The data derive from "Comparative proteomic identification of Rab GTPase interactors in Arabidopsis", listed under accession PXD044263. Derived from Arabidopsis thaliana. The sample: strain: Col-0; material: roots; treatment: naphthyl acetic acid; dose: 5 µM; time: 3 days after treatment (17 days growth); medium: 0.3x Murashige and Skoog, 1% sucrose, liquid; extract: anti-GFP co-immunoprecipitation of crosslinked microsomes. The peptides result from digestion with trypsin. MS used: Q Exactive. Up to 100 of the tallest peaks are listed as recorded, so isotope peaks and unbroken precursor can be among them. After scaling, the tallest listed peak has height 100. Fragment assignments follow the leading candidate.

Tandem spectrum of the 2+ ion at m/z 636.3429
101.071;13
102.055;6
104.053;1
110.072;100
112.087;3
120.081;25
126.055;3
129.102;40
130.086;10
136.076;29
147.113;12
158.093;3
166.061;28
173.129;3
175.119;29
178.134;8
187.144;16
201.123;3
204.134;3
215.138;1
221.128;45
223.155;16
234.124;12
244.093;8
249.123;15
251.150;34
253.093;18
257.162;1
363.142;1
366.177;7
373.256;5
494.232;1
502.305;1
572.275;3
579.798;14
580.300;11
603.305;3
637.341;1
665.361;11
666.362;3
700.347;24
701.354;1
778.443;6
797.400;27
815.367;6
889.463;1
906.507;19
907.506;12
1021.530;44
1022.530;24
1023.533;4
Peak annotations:
- 101.071: imm(Q)
- 102.055: imm(E)
- 110.072: imm(H)
- 112.087: imm(R-NH3)
- 136.076: imm(Y)
- 158.093: y(1)-NH3
- 175.119: y(1)
- 223.155: a(2)
- 244.093: int. DQ
- 251.150: b(2)
- 253.093: int. HD
- 257.162: y(2)-NH3
- 366.177: b(3)
- 373.256: y(3)
- 494.232: b(4)
- 579.798: y(9)++
- 580.300: y(9)++ isotope
- 665.361: y(5)
- 666.362: y(5) isotope
- 778.443: y(6)
- 906.507: y(7)
- 907.506: y(7) isotope
- 1021.530: y(8)
- 1022.530: y(8) isotope
- 1023.533: y(8) 2nd isotope
Assignment: IHDQLYEVVR
Confidence in the match: confident
Not ruled out: none close
Modified residues: none | Monoisotopic mass: 1270.6670 Da | Intensity explained: 59% | Backbone bonds with an ion: 7 of 9 | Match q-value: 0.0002